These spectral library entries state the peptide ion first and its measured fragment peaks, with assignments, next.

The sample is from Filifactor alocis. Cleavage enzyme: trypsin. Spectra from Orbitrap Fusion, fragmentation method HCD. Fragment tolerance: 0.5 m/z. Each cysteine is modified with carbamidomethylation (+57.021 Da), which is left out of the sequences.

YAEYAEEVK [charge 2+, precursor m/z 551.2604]
147.05 153 y(1)
201.02 141
207.04 999 a(2)
208.09 112
217.10 64 b(2)-H2O
218.13 55
221.13 78
234.98 548 b(2)
236.06 65
245.28 48
246.08 172 y(2)
258.93 50
330.01 52
345.97 65 b(3)-H2O
357.13 106 y(3)-H2O
364.11 228 b(3)
429.74 71
455.60 79
474.94 61
493.22 56
494.20 73
504.27 109 y(4)
546.43 56
564.31 56
575.21 263 y(5)
576.17 119 y(5) 13C
684.27 70
738.27 464 y(6)
739.28 187 y(6) 13C
772.21 65
849.43 163
850.40 67
858.45 64
867.33 744 y(7)
868.44 294 y(7) 13C
885.41 103
928.40 61
938.31 438 y(8)
939.35 248 y(8) 13C
956.39 138
Estimated probability: 99%